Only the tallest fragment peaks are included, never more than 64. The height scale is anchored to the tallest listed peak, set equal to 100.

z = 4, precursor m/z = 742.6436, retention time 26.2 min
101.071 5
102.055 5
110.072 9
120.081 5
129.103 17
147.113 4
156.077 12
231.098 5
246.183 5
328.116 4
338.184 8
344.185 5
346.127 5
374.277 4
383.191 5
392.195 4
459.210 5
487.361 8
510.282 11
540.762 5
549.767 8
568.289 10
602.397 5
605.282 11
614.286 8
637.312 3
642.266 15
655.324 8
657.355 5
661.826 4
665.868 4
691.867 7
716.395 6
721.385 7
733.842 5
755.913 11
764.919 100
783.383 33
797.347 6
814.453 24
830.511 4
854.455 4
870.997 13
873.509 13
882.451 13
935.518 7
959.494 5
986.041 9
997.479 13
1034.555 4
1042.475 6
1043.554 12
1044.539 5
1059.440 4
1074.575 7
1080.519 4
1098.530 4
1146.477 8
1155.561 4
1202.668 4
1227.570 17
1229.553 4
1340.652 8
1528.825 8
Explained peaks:
y1: 147.11
y2: 246.18
y3: 374.28
y4: 487.36
y9: 1074.58
y10: 1202.67
y11++: 665.87
y12++: 716.40
y13: 1528.83
y13++: 764.92
y13+++: 510.28
y14++: 814.45
y15++: 871.00
y16++: 935.52
y17++: 986.04
y18++: 1043.55
b4: 568.29
b5: 655.32
b6: 783.38
b6++: 392.20
b7: 882.45
b8: 997.48
b9: 1098.53
b9++: 549.77
b10: 1227.57
b10++: 614.29
b11: 1340.65
y1-H2O: 129.10
y11-NH3++: 657.36
y13-H2O++: 755.91
y18-H2O++: 1034.56
b5-H2O: 637.31
b6-H2O++: 383.19
b9-H2O: 1080.52
b9-H2O++: 540.76
b10-H2O++: 605.28
b11-H2O++: 661.83
a7: 854.46
internal TE: 231.10
internal DTE-H2O: 328.12
internal TEL: 344.19
internal DTE: 346.13
internal DTEL: 459.21
Q immonium: 101.07
E immonium: 102.06
F immonium: 120.08
Ranking:
* TRYFSQVDTELVPTQKEDEVDLKVK [firm]
Elemental formula: C131H211N33O45 | Precursor mass error: +7.3 ppm | Intensity explained: 79% | Taxon: Nitratidesulfovibrio vulgaris | Observed mass: 2966.545 Da | Order taken from the database: T1-F4, E17-D21

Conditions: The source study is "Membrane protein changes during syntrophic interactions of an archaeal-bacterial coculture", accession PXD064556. Organisms in this study: Nitratidesulfovibrio vulgaris str. Hildenborough and Methanococcus maripaludis S2. Digested with trypsin. Instrument used: Orbitrap Exploris 480. Fragmentation used: HCD.